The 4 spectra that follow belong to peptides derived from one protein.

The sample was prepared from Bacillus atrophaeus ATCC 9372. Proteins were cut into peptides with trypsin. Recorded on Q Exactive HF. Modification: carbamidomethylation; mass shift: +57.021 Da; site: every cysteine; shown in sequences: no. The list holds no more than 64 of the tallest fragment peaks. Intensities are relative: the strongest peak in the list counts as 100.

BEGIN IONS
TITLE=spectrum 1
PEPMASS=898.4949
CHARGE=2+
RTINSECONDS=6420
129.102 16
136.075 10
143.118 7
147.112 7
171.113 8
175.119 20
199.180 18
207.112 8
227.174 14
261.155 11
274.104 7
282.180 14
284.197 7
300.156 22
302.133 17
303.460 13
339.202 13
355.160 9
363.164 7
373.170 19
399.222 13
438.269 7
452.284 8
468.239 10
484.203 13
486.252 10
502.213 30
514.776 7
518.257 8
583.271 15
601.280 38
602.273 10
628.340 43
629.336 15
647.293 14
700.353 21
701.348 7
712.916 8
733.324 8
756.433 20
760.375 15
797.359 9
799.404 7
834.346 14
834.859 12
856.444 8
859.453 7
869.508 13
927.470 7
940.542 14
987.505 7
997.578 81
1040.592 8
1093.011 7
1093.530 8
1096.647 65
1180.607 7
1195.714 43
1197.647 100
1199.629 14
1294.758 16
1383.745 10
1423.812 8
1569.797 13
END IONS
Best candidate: SDVAEVVVGALKPIQDR
Estimated confidence: 90%
Annotation: y1 175.119, y5 628.340, y6 756.433, y7 869.508, y8 940.542, y9 997.578, y10 1096.647, y11 1195.714, y13 1423.812, b3 302.133, b4 373.170, b5 502.213, b6 601.280, b7 700.353, b8 799.404, b9 856.444, b10 927.470, b4-H2O 355.160, b5-H2O 484.203, b6-H2O 583.271, int(VA-CO) 143.118, int(VA) 171.113, int(VAE) 300.156, int(PIQ) 339.202, int(VAEV) 399.222

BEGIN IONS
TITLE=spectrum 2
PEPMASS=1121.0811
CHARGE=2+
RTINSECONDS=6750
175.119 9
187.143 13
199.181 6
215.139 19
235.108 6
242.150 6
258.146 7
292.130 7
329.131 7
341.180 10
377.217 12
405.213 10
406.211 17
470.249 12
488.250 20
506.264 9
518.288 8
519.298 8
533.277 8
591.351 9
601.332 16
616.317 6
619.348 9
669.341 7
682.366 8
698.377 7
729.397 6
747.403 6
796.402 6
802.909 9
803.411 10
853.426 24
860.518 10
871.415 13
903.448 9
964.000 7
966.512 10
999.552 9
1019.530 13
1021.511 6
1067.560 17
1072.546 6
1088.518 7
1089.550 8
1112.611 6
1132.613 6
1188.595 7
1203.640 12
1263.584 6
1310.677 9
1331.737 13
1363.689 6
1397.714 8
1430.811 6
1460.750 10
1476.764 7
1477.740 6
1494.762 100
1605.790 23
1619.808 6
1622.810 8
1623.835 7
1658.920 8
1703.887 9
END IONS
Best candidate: TIFSGIQPSGSVTLGNYIGAMK
Estimated confidence: 99%
Annotation: y4 406.211, y5 519.298, y6 682.366, y7 796.402, y8 853.426, y9 966.512, y10 1067.560, y13 1310.677, y14 1397.714, y15 1494.762, y16 1622.810, b2 215.139, b5 506.264, b6 619.348, b7 747.403, y15-H2O 1476.764, y15-NH3 1477.740, y16-NH3 1605.790, y16-H2O²⁺ 802.909, y16-NH3²⁺ 803.411, b5-H2O 488.250, b6-H2O 601.332, b7-H2O 729.397, a2 187.143, a6 591.351, int(FS) 235.108, int(IQ) 242.150, int(SGI) 258.146, int(FSG) 292.130, int(IFSG) 405.213
Likely co-fragmented peptide: LLQDIDLVKEVDTLKEELK, charge 2, m/z 1121.14; its peaks: b6 698.377, y11 1331.737, y12 1430.811, y14 1658.920

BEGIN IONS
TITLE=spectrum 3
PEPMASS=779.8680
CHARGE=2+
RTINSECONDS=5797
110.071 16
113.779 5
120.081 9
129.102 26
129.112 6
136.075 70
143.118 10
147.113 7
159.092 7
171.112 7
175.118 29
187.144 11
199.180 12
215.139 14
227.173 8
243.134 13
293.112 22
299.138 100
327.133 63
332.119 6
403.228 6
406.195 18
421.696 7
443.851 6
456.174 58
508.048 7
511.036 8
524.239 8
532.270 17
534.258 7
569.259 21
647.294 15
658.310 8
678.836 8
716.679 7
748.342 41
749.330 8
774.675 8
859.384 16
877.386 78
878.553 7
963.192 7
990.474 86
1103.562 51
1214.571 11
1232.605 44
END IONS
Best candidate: YYELIETDELDR
Estimated confidence: 99%
Annotation: y1 175.118, y3 403.228, y4 532.270, y5 647.294, y6 748.342, y7 877.386, y8 990.474, y9 1103.562, y10 1232.605, b2 327.133, b3 456.174, b4 569.259, y7-H2O 859.384, y10-H2O 1214.571, a2 299.138, int(LI-CO) 199.180, int(EL-CO) 215.139, int(LI) 227.173, int(EL) 243.134, int(YE) 293.112, int(YEL) 406.195, Imm-R 129.112, Imm-Y 136.075

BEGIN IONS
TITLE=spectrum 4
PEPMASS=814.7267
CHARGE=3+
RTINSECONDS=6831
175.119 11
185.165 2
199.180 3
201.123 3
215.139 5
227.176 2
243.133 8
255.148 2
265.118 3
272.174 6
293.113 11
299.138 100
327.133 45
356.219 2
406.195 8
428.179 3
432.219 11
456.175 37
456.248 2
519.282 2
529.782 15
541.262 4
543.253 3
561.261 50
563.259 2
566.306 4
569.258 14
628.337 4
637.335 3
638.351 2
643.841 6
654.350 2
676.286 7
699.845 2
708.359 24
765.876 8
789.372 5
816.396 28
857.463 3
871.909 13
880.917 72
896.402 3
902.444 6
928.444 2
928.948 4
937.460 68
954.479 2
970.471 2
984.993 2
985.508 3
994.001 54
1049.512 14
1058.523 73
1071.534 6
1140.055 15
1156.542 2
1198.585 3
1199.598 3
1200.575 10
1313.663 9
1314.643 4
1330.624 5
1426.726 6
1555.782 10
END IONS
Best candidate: YYELIETDELDRILDEGAER
Estimated confidence: 99%
Annotation: y1 175.119, y4 432.219, y5 561.261, y6 676.286, y7 789.372, y9²⁺ 529.782, y11²⁺ 643.841, y12²⁺ 708.359, y13²⁺ 765.876, y14²⁺ 816.396, y15²⁺ 880.917, y16²⁺ 937.460, y17²⁺ 994.001, y18²⁺ 1058.523, y19²⁺ 1140.055, b2 327.133, b3 456.175, b4 569.258, y5-H2O 543.253, y12-NH3²⁺ 699.845, y15-H2O²⁺ 871.909, y16-NH3²⁺ 928.948, y17-H2O²⁺ 984.993, y18-H2O²⁺ 1049.512, a2 299.138, a3 428.179, a4 541.262, int(LI-CO) 199.180, int(EL-CO) 215.139, int(LI) 227.176, int(EL) 243.133, int(YE-CO) 265.118, int(YE) 293.113, int(ELI) 356.219, int(YEL) 406.195, int(YELI) 519.282

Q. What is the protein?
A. Tryptophan--tRNA ligase (trpS, A0ABN3Z9P5).

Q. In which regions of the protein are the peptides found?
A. TIFSGIQPSGSVTLGNYIGAMK (4-25), SDVAEVVVGALKPIQDR (271-287), YYELIETDELDR (288-299), YYELIETDELDRILDEGAER (288-307).

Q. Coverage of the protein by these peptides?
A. Coverage 18% (59/330 residues).